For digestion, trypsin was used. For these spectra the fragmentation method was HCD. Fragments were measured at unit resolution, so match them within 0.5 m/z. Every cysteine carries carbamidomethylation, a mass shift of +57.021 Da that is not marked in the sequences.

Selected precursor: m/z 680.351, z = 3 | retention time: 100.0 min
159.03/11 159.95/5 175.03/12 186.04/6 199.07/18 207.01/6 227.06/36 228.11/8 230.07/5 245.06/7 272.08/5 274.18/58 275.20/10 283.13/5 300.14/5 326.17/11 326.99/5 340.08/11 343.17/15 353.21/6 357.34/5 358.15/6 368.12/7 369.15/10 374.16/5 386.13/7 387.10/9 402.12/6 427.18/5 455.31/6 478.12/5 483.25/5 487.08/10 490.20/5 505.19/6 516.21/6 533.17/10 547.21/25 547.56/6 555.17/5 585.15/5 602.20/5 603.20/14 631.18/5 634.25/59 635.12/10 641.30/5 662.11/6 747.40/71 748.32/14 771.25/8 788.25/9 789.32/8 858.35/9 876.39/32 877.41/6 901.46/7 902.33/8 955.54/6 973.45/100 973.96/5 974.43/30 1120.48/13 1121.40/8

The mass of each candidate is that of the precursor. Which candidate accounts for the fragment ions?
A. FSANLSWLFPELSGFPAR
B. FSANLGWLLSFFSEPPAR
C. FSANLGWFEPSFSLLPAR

A, which is FSANLSWLFPELSGFPAR.

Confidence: very high
Explained peaks:
- 175.03: y1
- 343.17: y3
- 490.20: y4
- 547.21: y5
- 274.18: y5++
- 634.25: y6
- 747.40: y7
- 374.16: y7++
- 876.39: y8
- 973.45: y9
- 487.08: y9++
- 1120.48: y10
- 533.17: b5
- 326.17: y3-NH3
- 402.12: b4-H2O
- 516.21: b5-NH3
- 602.20: b6-H2O
- 603.20: b6-NH3
- 788.25: b7-H2O
- 901.46: b8-H2O
- 902.33: b8-NH3
- 207.01: a2
- 505.19: a5
- 858.35: y8-H2O or y15-H2O++
- 159.03: immonium W
- 635.12: y6 isotope
- 748.32: y7 isotope
- 877.41: y8 isotope
- 1121.40: y10 isotope